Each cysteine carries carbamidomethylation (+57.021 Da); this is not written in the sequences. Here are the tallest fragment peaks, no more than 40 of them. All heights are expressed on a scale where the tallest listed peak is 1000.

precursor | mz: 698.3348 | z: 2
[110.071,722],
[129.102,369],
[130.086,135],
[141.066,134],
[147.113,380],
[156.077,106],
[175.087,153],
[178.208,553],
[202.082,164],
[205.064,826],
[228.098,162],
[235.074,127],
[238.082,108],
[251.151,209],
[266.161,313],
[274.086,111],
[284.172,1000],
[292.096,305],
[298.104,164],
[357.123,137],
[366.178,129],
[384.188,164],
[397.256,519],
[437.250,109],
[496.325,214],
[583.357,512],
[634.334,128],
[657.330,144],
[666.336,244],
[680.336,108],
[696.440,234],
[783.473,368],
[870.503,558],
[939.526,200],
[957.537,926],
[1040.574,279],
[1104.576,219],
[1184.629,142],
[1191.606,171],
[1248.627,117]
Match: M(+15.99)GSM(+15.99)SSSISVLHK [confident]
Modifications: oxidation on M1 and oxidation on M4 | Molecular formula: C56H98N16O21S2 | Precursor error: +1.2 ppm | Intensity explained: 82% | Backbone bonds with an ion: 12 of 12 | Order taken from the database: none
Fragment ions:
284.17 y2
957.54 y9
205.06 b2
110.07 immonium H
870.50 y8
397.26 y3
583.36 y5
147.11 y1
129.10 y1-H2O
783.47 y7
266.16 y2-H2O
292.10 b3
1040.57 y10-CH4SO
666.34 precursor-CH4SO^2+
696.44 y6
1104.58 y10
496.33 y4
251.15 int LH
939.53 y9-H2O
1191.61 y11
228.10 b3-CH4SO
1184.63 y12-CH4SO
130.09 y1-NH3
141.07 b2-CH4SO
235.07 int SM(+15.99)
1248.63 y12
274.09 b3-H2O
437.25 int SVLH

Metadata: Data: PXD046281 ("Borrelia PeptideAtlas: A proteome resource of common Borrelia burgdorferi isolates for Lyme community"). Source species: Borreliella burgdorferi. The sample: run type: fraction series; strain: B31-5A4; extract: total proteome, high pH reversed-phase fractionation; fraction: fraction 4.